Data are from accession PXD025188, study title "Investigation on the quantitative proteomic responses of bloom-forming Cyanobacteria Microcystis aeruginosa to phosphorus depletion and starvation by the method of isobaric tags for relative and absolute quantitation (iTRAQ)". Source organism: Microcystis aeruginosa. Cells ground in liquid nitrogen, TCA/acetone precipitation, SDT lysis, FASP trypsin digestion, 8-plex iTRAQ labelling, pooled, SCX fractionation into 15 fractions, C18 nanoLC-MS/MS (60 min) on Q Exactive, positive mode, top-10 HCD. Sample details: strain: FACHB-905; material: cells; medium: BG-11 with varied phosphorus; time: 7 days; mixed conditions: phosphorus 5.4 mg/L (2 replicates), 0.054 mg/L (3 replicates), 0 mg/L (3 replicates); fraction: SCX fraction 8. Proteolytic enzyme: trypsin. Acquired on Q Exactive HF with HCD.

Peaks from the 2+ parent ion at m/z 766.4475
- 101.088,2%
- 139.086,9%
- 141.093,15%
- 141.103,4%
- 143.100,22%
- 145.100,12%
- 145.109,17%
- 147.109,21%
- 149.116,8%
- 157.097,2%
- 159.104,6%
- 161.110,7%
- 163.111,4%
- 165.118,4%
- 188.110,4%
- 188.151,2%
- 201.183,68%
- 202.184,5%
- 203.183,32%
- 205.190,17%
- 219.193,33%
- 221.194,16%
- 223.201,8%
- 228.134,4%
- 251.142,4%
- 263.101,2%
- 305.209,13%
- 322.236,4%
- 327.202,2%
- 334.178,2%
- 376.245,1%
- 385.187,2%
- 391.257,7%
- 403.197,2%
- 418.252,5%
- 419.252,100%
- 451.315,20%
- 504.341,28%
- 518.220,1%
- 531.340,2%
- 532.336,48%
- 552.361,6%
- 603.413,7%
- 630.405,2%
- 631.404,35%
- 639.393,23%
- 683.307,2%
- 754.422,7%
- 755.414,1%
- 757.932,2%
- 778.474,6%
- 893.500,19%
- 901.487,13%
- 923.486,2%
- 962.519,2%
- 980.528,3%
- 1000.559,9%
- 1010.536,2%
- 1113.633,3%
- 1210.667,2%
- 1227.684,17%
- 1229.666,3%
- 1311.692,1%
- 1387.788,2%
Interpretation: [+304.2054]-NIVFDSTK[+304.2054]
Probability: 99%
Next best: n/a
Theoretical neutral mass: 1530.8867 Da
Intensity explained: 48%
Bond coverage: 7 of 7
Protein: Plastocyanin (petE, B0JHN7)
Residues: 67-74
Organism: Microcystis aeruginosa
Peptide ends: one end was not made by the enzyme
Matched peaks: 263.101 FD internal; 305.209 tag ion; 391.257 a1; 419.252 b1; 451.315 y1; 504.341 a2; 532.336 b2; 552.361 y2; 603.413 a3; 631.404 b3; 639.393 y3; 754.422 y4; 757.932 precursor-NH3 2+; 778.474 b4; 893.500 b5; 901.487 y5; 962.519 b6-H2O; 980.528 b6; 1000.559 y6; 1113.633 y7